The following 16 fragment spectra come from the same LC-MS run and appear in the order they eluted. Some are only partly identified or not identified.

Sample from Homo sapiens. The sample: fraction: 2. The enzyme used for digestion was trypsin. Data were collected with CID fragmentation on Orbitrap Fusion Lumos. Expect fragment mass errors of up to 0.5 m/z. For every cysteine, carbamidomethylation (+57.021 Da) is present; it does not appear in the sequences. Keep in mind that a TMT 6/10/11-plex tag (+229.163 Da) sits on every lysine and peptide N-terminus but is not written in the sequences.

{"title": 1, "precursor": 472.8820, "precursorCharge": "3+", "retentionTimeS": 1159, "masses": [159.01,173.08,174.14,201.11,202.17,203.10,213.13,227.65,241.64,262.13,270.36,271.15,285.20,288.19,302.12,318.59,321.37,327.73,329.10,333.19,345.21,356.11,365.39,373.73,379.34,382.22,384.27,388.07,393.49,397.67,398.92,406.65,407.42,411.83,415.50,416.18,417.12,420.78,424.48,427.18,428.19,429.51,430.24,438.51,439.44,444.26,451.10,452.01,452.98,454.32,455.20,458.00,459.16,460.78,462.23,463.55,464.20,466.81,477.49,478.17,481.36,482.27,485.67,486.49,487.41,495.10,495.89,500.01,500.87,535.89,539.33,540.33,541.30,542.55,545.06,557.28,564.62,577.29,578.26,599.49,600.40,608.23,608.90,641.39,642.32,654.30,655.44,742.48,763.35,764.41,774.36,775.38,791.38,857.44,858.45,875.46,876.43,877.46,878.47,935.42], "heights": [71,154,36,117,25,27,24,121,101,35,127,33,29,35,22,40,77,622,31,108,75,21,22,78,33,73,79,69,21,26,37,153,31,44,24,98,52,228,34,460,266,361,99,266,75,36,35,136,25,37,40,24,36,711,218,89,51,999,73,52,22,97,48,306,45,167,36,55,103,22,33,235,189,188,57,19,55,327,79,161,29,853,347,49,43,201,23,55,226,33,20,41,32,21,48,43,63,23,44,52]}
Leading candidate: DHGDWDEASR - very strong
Residues the ladder does not order: S9-R10
Ions assigned: {"imm(W)": 159.01, "b(2)++": 241.64, "y(2)": 262.13, "b(3)++": 270.36, "b(4)++": 327.73, "y(3)": 333.19, "b(1)": 345.21, "b(5)++": 420.78, "a(2)": 454.32, "y(4)": 462.23, "precursor-H2O+++": 466.81, "b(2)": 482.27, "b(3)": 539.33, "b(7)++": 542.55, "y(5)": 577.29, "b(4)": 654.30, "b(4) 13C": 655.44, "y(6)": 763.35, "y(6) 13C": 764.41, "y(7)": 878.47, "y(8)": 935.42}

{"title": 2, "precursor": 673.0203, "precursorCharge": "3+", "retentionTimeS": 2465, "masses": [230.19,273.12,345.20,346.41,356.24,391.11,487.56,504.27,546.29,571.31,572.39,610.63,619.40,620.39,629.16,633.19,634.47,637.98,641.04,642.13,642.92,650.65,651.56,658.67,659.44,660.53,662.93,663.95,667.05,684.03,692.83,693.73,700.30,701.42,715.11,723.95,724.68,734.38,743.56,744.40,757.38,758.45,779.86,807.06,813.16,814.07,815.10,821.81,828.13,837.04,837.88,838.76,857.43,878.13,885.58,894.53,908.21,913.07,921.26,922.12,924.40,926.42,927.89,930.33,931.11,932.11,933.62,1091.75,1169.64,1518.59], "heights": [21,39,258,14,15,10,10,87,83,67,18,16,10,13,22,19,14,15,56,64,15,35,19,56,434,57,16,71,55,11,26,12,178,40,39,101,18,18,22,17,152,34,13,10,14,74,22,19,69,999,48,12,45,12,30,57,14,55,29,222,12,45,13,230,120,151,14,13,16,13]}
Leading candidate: DPEEPEKTELSER - very strong
Residues the ladder does not order: P2-E3, P5-E6
Ions assigned: {"b(1)": 345.20, "y(4)": 504.27, "y(7)++": 546.29, "b(3)": 571.31, "b(3) 13C": 572.39, "y(9)++": 659.44, "precursor-H2O+++": 667.05, "b(8)++": 692.83, "b(4)": 700.30, "b(4) 13C": 701.42, "y(10)-H2O++": 715.11, "y(10)++": 723.95, "y(6)": 734.38, "b(9)++": 757.38, "b(10)++": 814.07, "y(12)-H2O++": 828.13, "y(12)++": 837.04, "b(11)++": 857.43, "b(12)-H2O++": 913.07, "b(12)++": 922.12, "b(6)": 926.42}

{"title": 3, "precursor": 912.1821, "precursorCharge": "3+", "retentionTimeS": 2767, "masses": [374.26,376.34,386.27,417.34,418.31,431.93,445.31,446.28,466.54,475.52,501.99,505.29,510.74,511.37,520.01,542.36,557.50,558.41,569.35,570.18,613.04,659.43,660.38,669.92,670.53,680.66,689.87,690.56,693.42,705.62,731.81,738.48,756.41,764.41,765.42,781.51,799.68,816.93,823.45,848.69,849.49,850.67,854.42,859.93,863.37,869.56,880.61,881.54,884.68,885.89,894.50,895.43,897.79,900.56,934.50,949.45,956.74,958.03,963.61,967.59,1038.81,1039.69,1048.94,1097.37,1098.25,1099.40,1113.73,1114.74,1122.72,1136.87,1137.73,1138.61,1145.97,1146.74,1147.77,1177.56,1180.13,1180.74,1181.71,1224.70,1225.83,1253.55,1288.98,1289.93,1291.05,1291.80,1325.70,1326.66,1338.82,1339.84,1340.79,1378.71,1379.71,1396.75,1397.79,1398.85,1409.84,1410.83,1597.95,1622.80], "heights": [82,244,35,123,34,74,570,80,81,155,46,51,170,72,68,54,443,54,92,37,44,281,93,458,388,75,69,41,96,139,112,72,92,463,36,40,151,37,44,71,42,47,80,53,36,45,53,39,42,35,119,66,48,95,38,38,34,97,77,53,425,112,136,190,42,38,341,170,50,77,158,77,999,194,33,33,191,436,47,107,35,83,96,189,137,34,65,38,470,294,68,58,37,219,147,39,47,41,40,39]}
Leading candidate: SGAPPPSGSAVSTAPQPKPADK - very strong
Residues the ladder does not order: S1-G2, P6-S7, A10-V11, P15-Q16, P17-K18, P19-A20
Ions assigned: {"b(2)": 374.26, "y(1)": 376.34, "a(3)": 417.34, "b(3)": 445.31, "b(3) 13C": 446.28, "b(4)": 542.36, "y(6)++": 557.50, "b(11)++": 569.35, "y(4)": 659.43, "y(4) 13C": 660.38, "y(8)++": 669.92, "y(9)++": 705.62, "y(18)+++": 731.81, "y(19)+++": 764.41, "y(11)++": 799.68, "b(7)": 823.45, "b(8)": 880.61, "y(13)++": 884.68, "y(15)++": 956.74, "b(9)": 967.59, "b(18)++": 1038.81, "y(17)++": 1048.94, "y(18)++": 1097.37, "y(6)": 1113.73, "y(6) 13C": 1114.74, "b(20)++": 1122.72, "b(11)": 1137.73, "b(11) 13C": 1138.61, "y(19)++": 1145.97, "b(21)++": 1180.13, "b(12)": 1224.70, "b(12) 13C": 1225.83, "b(13)": 1325.70, "b(13) 13C": 1326.66, "y(8)": 1338.82, "y(8) 13C": 1339.84, "b(14)-H2O": 1378.71, "b(14)-H2O 13C": 1379.71, "b(14)": 1396.75, "b(14) 13C": 1397.79, "y(9)": 1409.84, "y(9) 13C": 1410.83, "y(11)": 1597.95}

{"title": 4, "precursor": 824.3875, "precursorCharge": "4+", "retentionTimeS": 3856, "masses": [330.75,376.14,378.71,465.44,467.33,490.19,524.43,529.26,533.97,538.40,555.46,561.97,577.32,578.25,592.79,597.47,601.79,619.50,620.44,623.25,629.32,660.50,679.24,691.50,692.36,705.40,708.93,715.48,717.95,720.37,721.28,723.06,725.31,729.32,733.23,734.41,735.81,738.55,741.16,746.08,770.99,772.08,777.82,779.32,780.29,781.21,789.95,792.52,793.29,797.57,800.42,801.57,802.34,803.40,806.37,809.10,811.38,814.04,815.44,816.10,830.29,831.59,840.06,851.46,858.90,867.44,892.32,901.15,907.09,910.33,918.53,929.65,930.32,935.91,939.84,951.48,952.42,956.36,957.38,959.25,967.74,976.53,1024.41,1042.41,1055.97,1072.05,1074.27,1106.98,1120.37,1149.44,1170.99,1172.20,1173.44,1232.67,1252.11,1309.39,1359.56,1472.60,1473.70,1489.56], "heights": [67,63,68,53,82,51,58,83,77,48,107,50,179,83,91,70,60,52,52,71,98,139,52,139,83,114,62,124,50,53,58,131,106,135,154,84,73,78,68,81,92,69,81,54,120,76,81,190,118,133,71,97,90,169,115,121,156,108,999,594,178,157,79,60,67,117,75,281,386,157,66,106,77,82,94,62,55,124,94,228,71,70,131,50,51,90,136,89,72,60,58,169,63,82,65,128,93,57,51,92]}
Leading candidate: ADMLCNSQSNDILQHQGSNCGGTSNK - very strong
Residues the ladder does not order: A1-L4, C5-Q8, S9-I12, L13-Q14, H15-S18, N19-C20, G21-T23, S24-K26
Ions assigned: {"y(8)++": 533.97, "y(3)": 577.32, "y(3) 13C": 578.25, "b(4)": 660.50, "y(12)++": 738.55, "y(6)": 792.52, "y(14)++": 858.90, "b(8)": 1149.44, "b(19)++ or y(20)-H2O++": 1172.20, "b(20)++": 1252.11, "b(22)++ or y(22)-H2O++": 1309.39, "b(23)++": 1359.56}

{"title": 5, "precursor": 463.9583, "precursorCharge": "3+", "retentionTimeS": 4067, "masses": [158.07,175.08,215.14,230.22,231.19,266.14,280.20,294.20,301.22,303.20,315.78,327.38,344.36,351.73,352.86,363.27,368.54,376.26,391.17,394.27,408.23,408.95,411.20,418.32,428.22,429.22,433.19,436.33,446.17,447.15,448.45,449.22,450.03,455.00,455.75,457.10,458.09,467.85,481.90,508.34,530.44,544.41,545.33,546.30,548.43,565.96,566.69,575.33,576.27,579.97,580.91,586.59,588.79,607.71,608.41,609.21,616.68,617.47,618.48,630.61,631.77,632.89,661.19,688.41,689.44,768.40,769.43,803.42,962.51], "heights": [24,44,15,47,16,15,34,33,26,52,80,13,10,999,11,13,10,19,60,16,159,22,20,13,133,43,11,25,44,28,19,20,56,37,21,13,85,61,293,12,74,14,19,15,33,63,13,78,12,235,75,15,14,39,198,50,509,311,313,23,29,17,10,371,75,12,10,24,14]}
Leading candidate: KDLFPVGR - very strong
Residues the ladder does not order: none
Ions assigned: {"y(1)-NH3": 158.07, "y(1)": 175.08, "b(1)++": 294.20, "b(2)++": 351.73, "b(3)++": 408.23, "y(4)": 428.22, "y(4) 13C": 429.22, "precursor-H2O+++": 458.09, "b(4)++": 481.90, "b(5)++": 530.44, "y(5)": 575.33, "y(5) 13C": 576.27, "b(6)++": 579.97, "b(7)++": 608.41, "y(6)": 688.41, "y(6) 13C": 689.44, "y(7)": 803.42}

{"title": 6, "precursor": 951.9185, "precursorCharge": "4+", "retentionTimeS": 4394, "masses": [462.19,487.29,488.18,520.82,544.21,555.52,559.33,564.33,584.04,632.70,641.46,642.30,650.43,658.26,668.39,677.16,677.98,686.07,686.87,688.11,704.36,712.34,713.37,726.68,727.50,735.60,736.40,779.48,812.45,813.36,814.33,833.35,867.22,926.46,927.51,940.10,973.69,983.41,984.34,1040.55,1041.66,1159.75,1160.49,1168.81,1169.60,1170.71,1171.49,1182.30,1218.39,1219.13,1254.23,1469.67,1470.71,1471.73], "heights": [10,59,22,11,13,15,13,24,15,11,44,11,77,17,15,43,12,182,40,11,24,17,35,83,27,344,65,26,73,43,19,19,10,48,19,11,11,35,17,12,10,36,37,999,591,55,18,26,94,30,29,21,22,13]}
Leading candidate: QEPEVNGGSGDAVPSGNEVSENMEEEAENQAESR - strong
Residues the ladder does not order: Q1-E2, P3-E4, G10-A12, P14-E28, N29-R34
Ions assigned: {"b(2)": 487.29, "b(2) 13C": 488.18, "b(9)++": 564.33, "b(12)++": 686.07, "y(6)": 704.36, "b(4)": 713.37, "b(13)++": 735.60, "b(5)": 812.45, "b(5) 13C": 813.36, "b(6)": 926.46, "b(6) 13C": 927.51, "b(7)": 983.41, "b(7) 13C": 984.34, "b(8)": 1040.55, "b(8) 13C": 1041.66, "y(21)++": 1168.81, "y(22)++": 1218.39, "b(13)": 1469.67, "b(13) 13C": 1470.71}

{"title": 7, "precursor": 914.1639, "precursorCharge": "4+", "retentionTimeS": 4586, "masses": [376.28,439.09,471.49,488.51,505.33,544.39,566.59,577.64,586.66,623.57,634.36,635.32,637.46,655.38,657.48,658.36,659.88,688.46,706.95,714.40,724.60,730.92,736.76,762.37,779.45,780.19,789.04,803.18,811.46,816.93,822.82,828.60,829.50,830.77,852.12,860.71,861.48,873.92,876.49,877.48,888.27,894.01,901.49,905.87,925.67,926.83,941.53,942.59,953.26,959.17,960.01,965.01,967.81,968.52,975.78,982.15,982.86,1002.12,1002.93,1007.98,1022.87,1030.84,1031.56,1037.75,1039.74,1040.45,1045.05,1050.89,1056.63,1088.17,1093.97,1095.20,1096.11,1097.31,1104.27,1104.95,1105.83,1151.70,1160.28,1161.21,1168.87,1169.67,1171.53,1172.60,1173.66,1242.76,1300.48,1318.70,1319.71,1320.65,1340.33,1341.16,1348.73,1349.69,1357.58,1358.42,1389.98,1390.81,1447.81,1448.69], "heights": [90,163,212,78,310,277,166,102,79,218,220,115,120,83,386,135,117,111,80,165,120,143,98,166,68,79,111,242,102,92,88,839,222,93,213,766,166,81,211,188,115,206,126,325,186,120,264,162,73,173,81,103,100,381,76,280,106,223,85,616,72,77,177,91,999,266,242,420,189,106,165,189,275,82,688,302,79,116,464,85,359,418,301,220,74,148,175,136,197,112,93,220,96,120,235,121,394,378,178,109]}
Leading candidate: QADIGNLDDFEEDNEDDDENRVNQEEK - very strong
Residues the ladder does not order: Q1-D3, N6-L7, N14-E15, D17-E19
Ions assigned: {"y(1)": 376.28, "y(2)": 505.33, "b(3)": 544.39, "y(7)++": 566.59, "y(8)++": 623.57, "y(3)": 634.36, "y(3) 13C": 635.32, "b(4)": 657.48, "b(4) 13C": 658.36, "b(5)": 714.40, "y(4)": 762.37, "y(17)+++": 779.45, "y(11)++": 803.18, "b(6)-NH3": 811.46, "b(6) or y(18)+++": 828.60, "y(12)++": 860.71, "y(5)": 876.49, "b(7)": 941.53, "b(7) 13C": 942.59, "y(6)": 975.78, "y(14)++": 982.15, "y(15)++": 1039.74, "b(8)": 1056.63, "y(16)++": 1104.27, "y(17)++": 1168.87, "b(9)": 1171.53, "b(9) 13C": 1172.60, "b(10)": 1318.70, "b(21)++": 1340.33, "b(22)++": 1389.98, "b(11)": 1447.81, "b(11) 13C": 1448.69}

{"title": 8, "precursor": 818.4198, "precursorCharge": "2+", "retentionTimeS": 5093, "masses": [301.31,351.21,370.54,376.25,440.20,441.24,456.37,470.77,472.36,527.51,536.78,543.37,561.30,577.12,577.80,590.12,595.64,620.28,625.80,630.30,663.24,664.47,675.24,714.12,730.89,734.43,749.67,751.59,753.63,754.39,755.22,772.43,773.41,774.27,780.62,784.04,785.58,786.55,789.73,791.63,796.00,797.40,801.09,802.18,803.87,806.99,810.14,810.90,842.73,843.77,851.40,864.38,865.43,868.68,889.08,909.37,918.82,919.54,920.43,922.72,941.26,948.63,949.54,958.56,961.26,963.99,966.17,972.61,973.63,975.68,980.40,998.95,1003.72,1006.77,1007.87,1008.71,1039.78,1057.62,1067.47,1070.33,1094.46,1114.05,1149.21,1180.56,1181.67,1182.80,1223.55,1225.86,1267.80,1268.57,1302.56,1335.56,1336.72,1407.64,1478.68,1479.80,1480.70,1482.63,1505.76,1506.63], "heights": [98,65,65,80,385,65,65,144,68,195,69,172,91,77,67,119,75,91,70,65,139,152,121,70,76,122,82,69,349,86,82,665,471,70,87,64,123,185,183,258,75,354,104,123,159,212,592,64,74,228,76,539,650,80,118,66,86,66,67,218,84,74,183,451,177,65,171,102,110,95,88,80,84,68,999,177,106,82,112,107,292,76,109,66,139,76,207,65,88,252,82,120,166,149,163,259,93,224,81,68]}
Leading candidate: ALENDFFNSPPR - strong
Residues the ladder does not order: L2-E3, N4-D5, F7-N8, P10-R12
Ions assigned: {"b(1)": 301.31, "y(3)-H2O": 351.21, "y(4)": 456.37, "b(3)": 543.37, "b(5)": 772.43, "y(7)": 864.38, "b(6)": 919.54, "b(8)": 1180.56, "b(9)": 1267.80, "y(11)": 1335.56}

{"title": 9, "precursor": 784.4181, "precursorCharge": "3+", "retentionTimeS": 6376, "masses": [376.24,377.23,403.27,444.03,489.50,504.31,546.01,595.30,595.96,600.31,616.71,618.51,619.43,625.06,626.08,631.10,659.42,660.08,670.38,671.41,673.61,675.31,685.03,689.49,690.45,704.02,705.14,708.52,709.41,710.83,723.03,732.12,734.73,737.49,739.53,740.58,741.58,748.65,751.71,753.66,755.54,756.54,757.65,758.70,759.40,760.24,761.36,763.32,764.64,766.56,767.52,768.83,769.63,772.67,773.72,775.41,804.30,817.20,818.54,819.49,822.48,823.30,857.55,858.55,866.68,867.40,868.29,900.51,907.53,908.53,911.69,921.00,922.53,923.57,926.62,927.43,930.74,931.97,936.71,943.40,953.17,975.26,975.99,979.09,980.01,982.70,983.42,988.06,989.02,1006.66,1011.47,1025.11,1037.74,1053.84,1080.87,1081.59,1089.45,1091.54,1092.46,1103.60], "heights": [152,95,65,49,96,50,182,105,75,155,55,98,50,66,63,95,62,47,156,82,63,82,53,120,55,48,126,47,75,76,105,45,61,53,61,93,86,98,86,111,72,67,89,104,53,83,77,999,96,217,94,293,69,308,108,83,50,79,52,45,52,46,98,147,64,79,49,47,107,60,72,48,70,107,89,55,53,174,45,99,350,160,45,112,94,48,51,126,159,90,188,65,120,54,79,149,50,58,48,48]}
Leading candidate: QELPPIVQNCCLPAVVER - strong
Residues the ladder does not order: Q1-L3, P4-I6, Q8-N9, C11-L12, P13-V15, V16-R18
Ions assigned: {"y(3)": 403.27, "b(3)": 600.31, "y(6)": 670.38, "y(6) 13C": 671.41, "b(10)++": 705.14, "y(12)++": 723.03, "b(6)": 907.53, "b(6) 13C": 908.53, "y(8)": 943.40, "b(15)++": 975.26, "b(7)": 1006.66, "y(9)": 1103.60}

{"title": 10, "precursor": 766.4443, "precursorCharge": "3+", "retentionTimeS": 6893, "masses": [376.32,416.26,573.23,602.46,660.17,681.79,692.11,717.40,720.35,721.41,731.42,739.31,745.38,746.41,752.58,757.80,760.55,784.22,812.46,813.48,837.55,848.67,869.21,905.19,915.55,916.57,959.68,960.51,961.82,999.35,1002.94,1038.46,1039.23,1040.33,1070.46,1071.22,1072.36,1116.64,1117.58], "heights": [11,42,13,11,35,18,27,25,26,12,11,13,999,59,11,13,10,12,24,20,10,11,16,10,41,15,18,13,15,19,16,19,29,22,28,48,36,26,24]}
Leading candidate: AMEGIFM[Oxidation]KPSELLK - moderate; else AM[Oxidation]EGIFMKPSELLK - very weak
Localization is not certain.
Ions assigned for the leading candidate: {"b(8)++": 692.11, "y(6)": 915.55, "y(6) 13C": 916.57}

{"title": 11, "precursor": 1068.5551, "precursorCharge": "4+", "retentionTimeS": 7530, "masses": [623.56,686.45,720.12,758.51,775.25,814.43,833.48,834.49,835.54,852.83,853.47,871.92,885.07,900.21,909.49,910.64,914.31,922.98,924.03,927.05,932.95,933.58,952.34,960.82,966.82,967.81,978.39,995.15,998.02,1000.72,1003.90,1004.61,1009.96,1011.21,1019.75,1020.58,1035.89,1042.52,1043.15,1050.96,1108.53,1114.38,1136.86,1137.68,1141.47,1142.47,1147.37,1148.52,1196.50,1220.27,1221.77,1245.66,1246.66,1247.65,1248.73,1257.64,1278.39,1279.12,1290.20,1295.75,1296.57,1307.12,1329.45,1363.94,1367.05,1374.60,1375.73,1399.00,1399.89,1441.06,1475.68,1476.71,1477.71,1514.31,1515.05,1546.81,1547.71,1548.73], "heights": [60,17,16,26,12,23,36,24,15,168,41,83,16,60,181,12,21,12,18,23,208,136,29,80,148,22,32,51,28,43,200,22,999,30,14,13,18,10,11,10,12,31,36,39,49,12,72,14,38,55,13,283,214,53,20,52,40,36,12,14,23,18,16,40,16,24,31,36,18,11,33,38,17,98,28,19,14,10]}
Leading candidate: RPEAAKEEAAWASSSAGNPADGLATEPESVFALDVLR - very strong
Residues the ladder does not order: R1-N18, P19-D21, P27-V30, F31-R37
Ions assigned: {"y(7)": 833.48, "y(7) 13C": 834.49, "b(21)+++": 852.83, "b(22)+++": 871.92, "b(23)+++": 909.49, "b(24)+++": 932.95, "b(25)+++": 966.82, "y(19)++": 1000.72, "b(26)-H2O+++ or b(26)-NH3+++": 1003.90, "b(26)+++": 1009.96, "b(18)++": 1136.86, "y(11)": 1245.66, "y(11) 13C": 1246.66, "y(12)": 1374.60, "b(24)++": 1399.00, "y(13)": 1475.68, "y(13) 13C": 1476.71}

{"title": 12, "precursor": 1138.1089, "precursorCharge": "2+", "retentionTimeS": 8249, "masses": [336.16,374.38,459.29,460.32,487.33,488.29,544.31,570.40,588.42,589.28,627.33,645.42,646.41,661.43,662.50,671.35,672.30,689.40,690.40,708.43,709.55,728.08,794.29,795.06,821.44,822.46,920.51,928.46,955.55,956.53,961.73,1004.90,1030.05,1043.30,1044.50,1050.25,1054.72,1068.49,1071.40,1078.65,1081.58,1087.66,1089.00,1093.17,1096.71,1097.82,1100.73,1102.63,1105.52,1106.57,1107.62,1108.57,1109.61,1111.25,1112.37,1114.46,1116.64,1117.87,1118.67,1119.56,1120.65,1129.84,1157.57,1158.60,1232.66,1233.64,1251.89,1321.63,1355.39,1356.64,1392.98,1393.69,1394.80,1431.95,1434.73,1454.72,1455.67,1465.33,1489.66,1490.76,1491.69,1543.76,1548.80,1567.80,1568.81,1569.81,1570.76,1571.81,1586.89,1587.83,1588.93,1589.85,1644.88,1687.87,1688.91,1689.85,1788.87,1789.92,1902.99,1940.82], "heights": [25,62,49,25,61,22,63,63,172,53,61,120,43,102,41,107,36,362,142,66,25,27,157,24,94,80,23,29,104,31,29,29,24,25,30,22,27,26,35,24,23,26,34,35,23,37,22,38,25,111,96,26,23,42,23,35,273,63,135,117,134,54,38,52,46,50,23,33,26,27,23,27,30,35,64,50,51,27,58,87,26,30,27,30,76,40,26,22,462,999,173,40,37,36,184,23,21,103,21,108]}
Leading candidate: GSLTTPPCNPTVLWTVFR - very strong
Residues the ladder does not order: G1-S2, P6-C8, P10-T11, W14-R18
Ions assigned: {"b(2)": 374.38, "a(3)": 459.29, "b(3)": 487.33, "b(3) 13C": 488.29, "b(4)-H2O": 570.40, "b(4)": 588.42, "b(4) 13C": 589.28, "a(5)": 661.43, "b(5)-H2O": 671.35, "b(5)-H2O 13C": 672.30, "b(5)": 689.40, "y(5)": 708.43, "y(5) 13C": 709.55, "y(13)++": 794.29, "y(6)": 821.44, "y(7)": 920.51, "y(9)-H2O": 1100.73, "y(9)": 1118.67, "y(9) 13C": 1119.56, "b(9)": 1157.57, "y(10)": 1232.66, "b(12)": 1454.72, "b(12) 13C": 1455.67, "b(13)": 1567.80, "y(13)-H2O": 1568.81, "y(13)": 1586.89, "y(14)": 1687.87, "y(15)": 1788.87}

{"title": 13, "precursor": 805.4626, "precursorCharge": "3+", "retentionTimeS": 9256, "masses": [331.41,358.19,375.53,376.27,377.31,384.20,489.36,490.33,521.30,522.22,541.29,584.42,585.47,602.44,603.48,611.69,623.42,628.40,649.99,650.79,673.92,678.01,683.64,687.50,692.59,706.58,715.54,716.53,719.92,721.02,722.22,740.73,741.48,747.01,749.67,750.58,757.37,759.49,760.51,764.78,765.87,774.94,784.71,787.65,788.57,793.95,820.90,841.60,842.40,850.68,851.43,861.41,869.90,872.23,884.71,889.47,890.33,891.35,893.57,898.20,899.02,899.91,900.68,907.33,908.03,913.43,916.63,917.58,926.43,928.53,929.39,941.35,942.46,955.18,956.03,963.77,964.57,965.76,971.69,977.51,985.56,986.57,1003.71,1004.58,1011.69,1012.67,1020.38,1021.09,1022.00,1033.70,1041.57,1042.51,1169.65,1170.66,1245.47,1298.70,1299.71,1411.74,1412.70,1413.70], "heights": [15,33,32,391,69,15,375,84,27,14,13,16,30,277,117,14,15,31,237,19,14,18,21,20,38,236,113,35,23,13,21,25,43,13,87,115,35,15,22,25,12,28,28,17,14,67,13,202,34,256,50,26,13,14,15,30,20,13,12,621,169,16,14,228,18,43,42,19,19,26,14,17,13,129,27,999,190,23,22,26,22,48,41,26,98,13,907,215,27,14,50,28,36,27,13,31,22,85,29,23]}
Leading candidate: QPQVDMLQEISNSLLIK - very strong
Residues the ladder does not order: P2-M6, N12-S13
Ions assigned: {"b(1)": 358.19, "y(1)": 376.27, "y(1) 13C": 377.31, "y(2)": 489.36, "y(2) 13C": 490.33, "y(3)": 602.44, "y(3) 13C": 603.48, "b(9)++": 649.99, "y(10)++": 687.50, "b(10)++": 706.58, "y(4)": 715.54, "y(4) 13C": 716.53, "b(11)++": 749.67, "b(13)-H2O++": 841.60, "b(13)++": 850.68, "b(14)-H2O++": 898.20, "b(14)++ or y(14)-H2O++": 907.33, "b(6)": 928.53, "b(6) 13C": 929.39, "b(15)++": 963.77, "y(7)-H2O": 985.56, "y(7)-NH3": 986.57, "y(7)": 1003.71, "y(7) 13C": 1004.58, "b(16)++": 1020.38, "b(7)": 1041.57, "b(7) 13C": 1042.51, "b(8)": 1169.65, "b(8) 13C": 1170.66, "b(9)": 1298.70, "b(9) 13C": 1299.71, "b(10)": 1411.74, "b(10) 13C": 1412.70}

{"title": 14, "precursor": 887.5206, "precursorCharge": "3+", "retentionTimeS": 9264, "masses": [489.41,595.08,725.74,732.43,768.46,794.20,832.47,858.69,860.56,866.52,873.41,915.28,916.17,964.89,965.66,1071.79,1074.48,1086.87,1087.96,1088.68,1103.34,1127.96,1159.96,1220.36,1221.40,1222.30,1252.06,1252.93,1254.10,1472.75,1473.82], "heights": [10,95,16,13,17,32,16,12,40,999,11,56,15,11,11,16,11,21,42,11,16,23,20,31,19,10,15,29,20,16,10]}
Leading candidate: LLGM[Oxidation]GDIEGLIDKVNELK - strong
Residues the ladder does not order: L2-D6, I7-E8, G9-D12, K13-E16, L17-K18
Ions assigned: {"y(6)++": 595.08, "y(10)++": 794.20, "y(12)++": 915.28, "b(16)++": 1086.87, "y(17)++": 1159.96, "b(12)": 1472.75, "b(12) 13C": 1473.82}

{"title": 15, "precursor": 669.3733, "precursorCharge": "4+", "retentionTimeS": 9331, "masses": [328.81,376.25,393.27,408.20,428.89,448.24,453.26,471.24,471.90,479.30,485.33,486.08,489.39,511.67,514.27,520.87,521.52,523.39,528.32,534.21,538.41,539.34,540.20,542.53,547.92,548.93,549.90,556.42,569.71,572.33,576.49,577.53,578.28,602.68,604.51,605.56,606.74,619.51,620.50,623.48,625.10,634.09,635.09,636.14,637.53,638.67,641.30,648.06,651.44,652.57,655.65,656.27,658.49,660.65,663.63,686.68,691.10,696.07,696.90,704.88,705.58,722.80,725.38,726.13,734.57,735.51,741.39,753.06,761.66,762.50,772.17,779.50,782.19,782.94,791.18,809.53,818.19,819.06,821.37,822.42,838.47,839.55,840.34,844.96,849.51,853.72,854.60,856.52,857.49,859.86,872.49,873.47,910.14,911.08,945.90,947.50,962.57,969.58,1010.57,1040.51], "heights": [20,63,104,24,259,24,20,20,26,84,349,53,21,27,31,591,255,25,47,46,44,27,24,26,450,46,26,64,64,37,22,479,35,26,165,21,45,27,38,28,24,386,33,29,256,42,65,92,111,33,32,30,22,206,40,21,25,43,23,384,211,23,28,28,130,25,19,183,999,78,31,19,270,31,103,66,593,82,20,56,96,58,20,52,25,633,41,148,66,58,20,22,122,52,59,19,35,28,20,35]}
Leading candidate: GQIQEAIALINSLHPELLDTNR - very strong
Residues the ladder does not order: G1-I3, Q4-E5, P15-R22
Ions assigned: {"b(5)++": 393.27, "b(6)++": 428.89, "y(8)++": 479.30, "b(7)++": 485.33, "b(8)++": 520.87, "b(3)": 528.32, "y(9)++": 547.92, "b(9)++": 577.53, "y(10)++": 604.51, "b(10)++": 634.09, "y(11)++": 648.06, "y(12)++": 704.88, "b(12)++": 734.57, "y(13)++": 761.66, "b(13)-H2O++": 782.19, "b(13)++": 791.18, "y(14)++": 818.19, "b(6)-H2O": 838.47, "b(6)-H2O 13C": 839.55, "y(15)++": 853.72, "b(6)": 856.52, "b(6) 13C": 857.49, "y(16)++": 910.14, "b(7)": 969.58, "b(8)": 1040.51}

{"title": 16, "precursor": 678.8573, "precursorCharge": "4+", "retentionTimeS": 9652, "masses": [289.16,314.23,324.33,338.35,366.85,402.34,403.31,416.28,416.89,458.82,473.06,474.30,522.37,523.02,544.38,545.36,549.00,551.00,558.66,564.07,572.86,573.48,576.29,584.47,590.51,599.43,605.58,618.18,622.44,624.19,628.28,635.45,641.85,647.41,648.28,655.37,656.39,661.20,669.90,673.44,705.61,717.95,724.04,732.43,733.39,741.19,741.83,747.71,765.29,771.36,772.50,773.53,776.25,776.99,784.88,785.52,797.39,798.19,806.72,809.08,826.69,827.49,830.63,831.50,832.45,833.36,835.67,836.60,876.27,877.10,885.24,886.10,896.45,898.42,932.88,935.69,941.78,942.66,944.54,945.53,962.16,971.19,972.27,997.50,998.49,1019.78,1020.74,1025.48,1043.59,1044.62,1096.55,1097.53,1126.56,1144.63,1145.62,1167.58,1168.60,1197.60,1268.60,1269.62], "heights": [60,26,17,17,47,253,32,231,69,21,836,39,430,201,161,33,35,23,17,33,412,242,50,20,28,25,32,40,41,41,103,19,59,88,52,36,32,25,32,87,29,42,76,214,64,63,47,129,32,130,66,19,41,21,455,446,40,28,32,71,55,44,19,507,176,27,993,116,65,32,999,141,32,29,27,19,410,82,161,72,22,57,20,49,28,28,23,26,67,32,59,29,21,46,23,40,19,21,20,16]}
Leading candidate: ECGVGVIVTPEQIEEAVEAAINR - very strong
Residues the ladder does not order: E1-G3, P10-V17, N22-R23
Ions assigned: {"y(2)": 289.16, "y(3)": 402.34, "y(3) 13C": 403.31, "b(6)++": 416.28, "b(7)++": 473.06, "b(8)++": 522.37, "y(5)": 544.38, "y(5) 13C": 545.36, "b(9)++": 572.86, "b(3)": 576.29, "a(4)": 647.41, "y(6)-H2O": 655.37, "y(6)": 673.44, "b(5)": 732.43, "b(5) 13C": 733.39, "y(14)++": 784.88, "b(6)": 831.50, "b(6) 13C": 832.45, "y(15)++": 835.67, "y(16)++": 885.24, "y(17)++": 941.78, "b(7)": 944.54, "b(7) 13C": 945.53, "y(19)++": 1019.78, "b(8)": 1043.59, "b(8) 13C": 1044.62, "b(9)": 1144.63, "b(9) 13C": 1145.62}